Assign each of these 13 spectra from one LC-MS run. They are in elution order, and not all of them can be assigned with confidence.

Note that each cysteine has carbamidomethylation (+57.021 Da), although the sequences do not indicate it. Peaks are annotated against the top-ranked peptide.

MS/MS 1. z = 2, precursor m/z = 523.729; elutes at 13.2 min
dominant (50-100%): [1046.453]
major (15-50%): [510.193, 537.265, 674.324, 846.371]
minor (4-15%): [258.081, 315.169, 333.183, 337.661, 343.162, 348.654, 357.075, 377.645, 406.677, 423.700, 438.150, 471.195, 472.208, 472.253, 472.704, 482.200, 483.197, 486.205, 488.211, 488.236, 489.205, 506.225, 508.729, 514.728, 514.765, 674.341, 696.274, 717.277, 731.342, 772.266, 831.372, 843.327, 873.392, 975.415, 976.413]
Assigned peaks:
315.169,y3-H2O
471.195,int(HGFE)
482.200,a5
488.211,y9^2
510.193,b5
514.728,prec-H2O^2
537.265,y5
674.324,y6
696.274,b7-H2O
731.342,y7
843.327,b8
846.371,y8
975.415,y9
976.413,y9 iso1
1046.453,prec
Assignment: AEDGHGFEGK
P(correct): 99%
Chemical formula: C44H63N13O17; Explained intensity: 67%; From protein: Fructose-1,6-bisphosphate aldolase (CCNA_03360, A0A0H3CBD8); Organism: Caulobacter vibrioides; Precursor neutral mass: 1045.443 Da

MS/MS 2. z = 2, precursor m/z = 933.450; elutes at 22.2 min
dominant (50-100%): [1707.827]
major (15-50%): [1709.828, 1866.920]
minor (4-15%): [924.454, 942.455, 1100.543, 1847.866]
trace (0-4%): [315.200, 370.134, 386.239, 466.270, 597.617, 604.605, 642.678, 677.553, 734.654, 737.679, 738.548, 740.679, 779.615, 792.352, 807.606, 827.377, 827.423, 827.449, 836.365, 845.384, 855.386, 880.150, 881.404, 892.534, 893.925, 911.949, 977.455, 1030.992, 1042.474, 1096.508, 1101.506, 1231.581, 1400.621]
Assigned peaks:
315.200,y3
386.239,y4
466.270,b5
827.423,y9
836.365,b9-NH3
924.454,b10
942.455,y10
1096.508,b12
1100.543,y12
1400.621,y15
1707.827,y18
Assignment: GTPPLN(deam)GQSADGPTADAPAK
P(correct): 70%
Runners-up: GTPPLNGQ(deam)SADGPTADAPAK 15%
Same sequence; the site is what is uncertain.
From protein: Uncharacterized protein (CCNA_00765, A0A0H3C5I4); Organism: Caulobacter vibrioides; Precursor neutral mass: 1864.885 Da

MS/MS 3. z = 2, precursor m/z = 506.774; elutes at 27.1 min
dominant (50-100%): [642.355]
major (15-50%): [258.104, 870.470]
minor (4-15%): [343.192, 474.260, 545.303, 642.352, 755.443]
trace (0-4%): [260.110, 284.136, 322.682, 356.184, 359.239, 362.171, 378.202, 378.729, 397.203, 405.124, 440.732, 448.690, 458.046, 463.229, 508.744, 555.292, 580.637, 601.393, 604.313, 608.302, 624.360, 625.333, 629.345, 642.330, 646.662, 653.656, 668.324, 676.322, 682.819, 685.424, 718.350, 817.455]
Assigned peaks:
258.104,b3
359.239,y3
474.260,y4
545.303,y5
625.333,y6-NH3
642.355,y6
755.443,y7
870.470,y8
Assignment: AADLPADLAR
P(correct): 99%
Chemical formula: C43H73N13O15; Explained intensity: 72%; From protein: Conserved hypothetical cytosolic protein (CCNA_02249, A0A0H3C9C8); Organism: Caulobacter vibrioides; Precursor neutral mass: 1011.533 Da

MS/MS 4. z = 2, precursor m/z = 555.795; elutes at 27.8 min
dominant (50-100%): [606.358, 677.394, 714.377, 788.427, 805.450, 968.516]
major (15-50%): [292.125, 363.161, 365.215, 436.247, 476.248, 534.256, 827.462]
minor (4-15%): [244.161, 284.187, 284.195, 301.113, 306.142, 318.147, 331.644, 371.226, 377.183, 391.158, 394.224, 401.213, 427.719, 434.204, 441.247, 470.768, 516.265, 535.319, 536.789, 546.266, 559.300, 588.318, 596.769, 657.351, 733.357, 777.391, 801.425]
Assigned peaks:
292.125,int(YQ)
306.142,b3
363.161,int(AYQ)
365.215,y3
434.204,b4
436.247,y4
476.248,y9-NH3^2
535.319,y5
606.358,y6
677.394,y7
788.427,y8-NH3
805.450,y8
968.516,y9
Assignment: AAYQAAVAFAK
P(correct): 90%
Chemical formula: C52H79N13O14; Explained intensity: 59%; From protein: 3-methylmercaptopropionyl-CoA dehydrogenase (CCNA_00078, A0A0H3C3Q3); Organism: Caulobacter vibrioides; Precursor neutral mass: 1109.575 Da

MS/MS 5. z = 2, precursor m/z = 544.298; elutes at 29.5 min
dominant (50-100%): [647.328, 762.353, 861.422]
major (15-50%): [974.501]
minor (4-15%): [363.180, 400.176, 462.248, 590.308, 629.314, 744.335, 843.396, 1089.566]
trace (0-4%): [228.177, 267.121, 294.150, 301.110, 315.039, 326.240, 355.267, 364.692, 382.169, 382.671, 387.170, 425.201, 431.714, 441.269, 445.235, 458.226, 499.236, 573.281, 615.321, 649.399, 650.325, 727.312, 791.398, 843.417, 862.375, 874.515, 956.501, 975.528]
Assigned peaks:
326.240,b3
363.180,y3
441.269,b4
462.248,y4
573.281,y5-NH3
590.308,y5
647.328,y6
744.335,y7-H2O
762.353,y7
843.417,y8-H2O
861.422,y8
956.501,y9-H2O
974.501,y9
Assignment: LLVDGQVMGR
P(correct): 99%
Chemical formula: C46H82N14O14S; Explained intensity: 81%; From protein: Uncharacterized protein (CCNA_02091, A0A0H3C8X9); Organism: Caulobacter vibrioides; Precursor neutral mass: 1086.581 Da

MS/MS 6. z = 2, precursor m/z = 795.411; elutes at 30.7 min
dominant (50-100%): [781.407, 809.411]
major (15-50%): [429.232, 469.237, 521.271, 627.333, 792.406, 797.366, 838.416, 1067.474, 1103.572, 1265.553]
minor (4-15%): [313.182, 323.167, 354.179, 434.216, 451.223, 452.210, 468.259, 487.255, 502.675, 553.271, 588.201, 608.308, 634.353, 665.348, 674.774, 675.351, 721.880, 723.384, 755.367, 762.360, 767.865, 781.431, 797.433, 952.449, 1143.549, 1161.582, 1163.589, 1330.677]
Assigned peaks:
313.182,b3
429.232,y4
469.237,b5-H2O
487.255,b5
521.271,int(PGPTPA)
627.333,y6
781.407,y8
809.411,b8
1103.572,y11
1161.582,b12
Assignment: QLASSPPQPGPTPALE
P(correct): 90%
Chemical formula: C70H112N18O24; Explained intensity: 48%; From protein: Nicotinate-nucleotide--dimethylbenzimidazole phosphoribosyltransferase (CCNA_01367, A0A0H3C745); Organism: Caulobacter vibrioides; Precursor neutral mass: 1588.807 Da

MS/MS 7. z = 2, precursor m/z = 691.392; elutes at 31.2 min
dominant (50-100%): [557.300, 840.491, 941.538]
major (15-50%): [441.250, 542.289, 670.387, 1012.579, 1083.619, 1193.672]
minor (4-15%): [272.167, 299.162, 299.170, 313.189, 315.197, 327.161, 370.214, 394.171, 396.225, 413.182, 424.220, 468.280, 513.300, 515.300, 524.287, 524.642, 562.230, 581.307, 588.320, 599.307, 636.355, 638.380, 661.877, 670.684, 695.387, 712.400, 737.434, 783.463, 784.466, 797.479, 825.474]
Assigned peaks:
272.167,y2
299.170,b3
370.214,b4
424.220,b5-NH3
441.250,b5
524.287,b6-H2O
542.289,b6
557.300,y5
581.307,b7-H2O
599.307,b7
670.387,y6
712.400,b8
783.463,y7
825.474,b9
840.491,y8
941.538,y9
1012.579,y10
1083.619,y11
1193.672,y12-H2O
Assignment: AVQAATGLLPSTPR
P(correct): 99%
Chemical formula: C60H104N18O19; Explained intensity: 77%; From protein: Threonine synthase (CCNA_03510, A0A0H3CCG0); Organism: Caulobacter vibrioides; Precursor neutral mass: 1380.769 Da

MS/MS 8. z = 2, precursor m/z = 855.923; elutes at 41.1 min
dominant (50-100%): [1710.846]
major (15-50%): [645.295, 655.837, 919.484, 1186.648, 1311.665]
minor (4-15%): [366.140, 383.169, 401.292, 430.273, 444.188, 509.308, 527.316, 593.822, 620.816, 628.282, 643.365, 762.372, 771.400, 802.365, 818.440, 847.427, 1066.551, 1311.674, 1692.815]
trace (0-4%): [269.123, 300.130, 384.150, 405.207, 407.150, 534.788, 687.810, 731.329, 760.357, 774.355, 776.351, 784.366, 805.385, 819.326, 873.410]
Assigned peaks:
269.123,b4-H2O
383.169,b5-H2O
384.150,b5-NH3
430.273,y4
628.282,b7-NH3
645.295,b7
655.837,y12^2
774.355,b8-H2O
818.440,y8
847.427,prec-NH3^2
919.484,y9
1066.551,y10
1710.846,prec
Assignment: AGTGNPFFTTDTAAALR
P(correct): 90%
Chemical formula: C75H115N21O25; Explained intensity: 58%; From protein: Uridylate kinase (pyrH, Q9A705); Organism: Caulobacter vibrioides; Precursor neutral mass: 1709.831 Da

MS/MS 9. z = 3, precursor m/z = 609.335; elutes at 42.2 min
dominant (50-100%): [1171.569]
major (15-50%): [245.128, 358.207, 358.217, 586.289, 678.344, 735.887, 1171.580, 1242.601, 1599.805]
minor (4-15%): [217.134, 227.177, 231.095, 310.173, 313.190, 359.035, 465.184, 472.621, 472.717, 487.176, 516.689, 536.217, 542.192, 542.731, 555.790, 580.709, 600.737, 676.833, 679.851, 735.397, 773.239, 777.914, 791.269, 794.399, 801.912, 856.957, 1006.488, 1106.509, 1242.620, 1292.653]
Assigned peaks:
227.177,b2
310.173,y2
358.217,b3
586.289,y10^2
678.344,y12^2
856.957,y15^2
1171.569,y10
1242.620,y11
1599.805,y14
Assignment: LIMILAPDEHQAAIYK
P(correct): 90%
Chemical formula: C84H136N20O23S; Explained intensity: 48%; From protein: Ketol-acid reductoisomerase (NADP(+)) (ilvC, B8GXW2); Organism: Caulobacter vibrioides; Precursor neutral mass: 1824.983 Da

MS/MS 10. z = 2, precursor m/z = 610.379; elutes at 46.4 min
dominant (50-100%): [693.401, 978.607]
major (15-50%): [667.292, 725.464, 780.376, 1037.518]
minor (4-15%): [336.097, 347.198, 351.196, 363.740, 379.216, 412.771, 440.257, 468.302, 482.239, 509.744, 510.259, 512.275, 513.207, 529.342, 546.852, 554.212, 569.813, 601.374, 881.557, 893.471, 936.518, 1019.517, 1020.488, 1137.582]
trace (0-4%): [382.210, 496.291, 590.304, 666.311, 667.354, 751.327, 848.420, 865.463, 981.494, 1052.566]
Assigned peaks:
412.771,y8^2
529.342,y5
601.374,prec-H2O^2
725.464,y7
881.557,y9
978.607,y10
Assignment: GALPGVPVIGIAR
P(correct): 80%
Precursor neutral mass: 1218.743 Da

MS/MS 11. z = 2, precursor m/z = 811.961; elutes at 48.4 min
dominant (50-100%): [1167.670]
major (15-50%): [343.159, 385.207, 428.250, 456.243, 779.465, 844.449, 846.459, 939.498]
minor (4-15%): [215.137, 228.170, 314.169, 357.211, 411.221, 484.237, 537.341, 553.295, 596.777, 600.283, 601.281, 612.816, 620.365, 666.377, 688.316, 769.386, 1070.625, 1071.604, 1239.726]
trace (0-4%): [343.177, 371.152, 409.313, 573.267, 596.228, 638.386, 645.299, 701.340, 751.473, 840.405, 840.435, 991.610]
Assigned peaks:
215.137,a2
314.169,b3
343.159,int(EAAA)
357.211,a4
385.207,b4
428.250,a5
456.243,b5
553.295,b6
638.386,a7
666.377,b7
751.473,a8
779.465,b8
844.449,y8
1070.625,y10
1167.670,y11
Assignment: IEAAAPLIPIVTSGDR
P(correct): 85%
Chemical formula: C72H123N19O23; Explained intensity: 69%; From protein: Porphobilinogen deaminase (hemC, B8GXG1); Organism: Caulobacter vibrioides; Precursor neutral mass: 1621.907 Da

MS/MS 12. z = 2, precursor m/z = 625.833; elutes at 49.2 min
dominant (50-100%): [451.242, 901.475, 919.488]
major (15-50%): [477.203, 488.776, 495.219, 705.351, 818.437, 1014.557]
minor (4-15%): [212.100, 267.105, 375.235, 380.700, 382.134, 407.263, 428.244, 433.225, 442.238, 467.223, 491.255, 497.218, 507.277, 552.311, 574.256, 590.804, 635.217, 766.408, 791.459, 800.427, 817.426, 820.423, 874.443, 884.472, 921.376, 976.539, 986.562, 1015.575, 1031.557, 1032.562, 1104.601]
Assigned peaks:
267.105,b2
382.134,b3
433.225,y4
451.242,b8-H2O^2
467.223,a4
477.203,b4-H2O
495.219,b4
552.311,b10^2
574.256,b5-H2O
705.351,b6
800.427,b7-H2O
818.437,b7
901.475,b8-H2O
919.488,b8
1014.557,b9-H2O
1032.562,b9
Assignment: EHDLPLLTIAE
P(correct): 99%
Chemical formula: C56H91N13O19; Explained intensity: 72%; From protein: Multifunctional fusion protein (ribA, A0A0H3C6U2); Organism: Caulobacter vibrioides; Precursor neutral mass: 1249.651 Da

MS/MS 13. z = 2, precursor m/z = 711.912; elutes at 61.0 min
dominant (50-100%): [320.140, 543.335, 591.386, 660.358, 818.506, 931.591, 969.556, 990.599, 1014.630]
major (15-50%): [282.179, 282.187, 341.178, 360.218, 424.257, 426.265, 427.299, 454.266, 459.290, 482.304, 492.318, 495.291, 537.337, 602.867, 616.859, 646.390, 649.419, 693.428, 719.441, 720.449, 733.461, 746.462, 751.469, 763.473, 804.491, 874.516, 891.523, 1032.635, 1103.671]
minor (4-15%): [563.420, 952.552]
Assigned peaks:
282.179,int(PAL)
320.140,y3
341.178,b4
454.266,b5
492.318,int(PALPL)
537.337,int(PLVQV)
591.386,int(PALPLV)
646.390,b7-H2O
660.358,y6
763.473,b8
874.516,b9-NH3
891.523,b9
952.552,y9-NH3
969.556,y9
990.599,b10
1103.671,b11
Assignment: TAPALPLVQVLTAE
P(correct): 90%
Chemical formula: C65H111N15O20; Explained intensity: 43%; From protein: SURF1-like protein (surF1, A0A0H3CD96); Organism: Caulobacter vibrioides; Precursor neutral mass: 1421.809 Da

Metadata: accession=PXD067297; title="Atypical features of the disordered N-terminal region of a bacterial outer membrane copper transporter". The sample was prepared from Caulobacter vibrioides NA1000. Experimental condition: strain: NA1000; medium: PYE. The protease used was trypsin. Instrument: timsTOF Pro.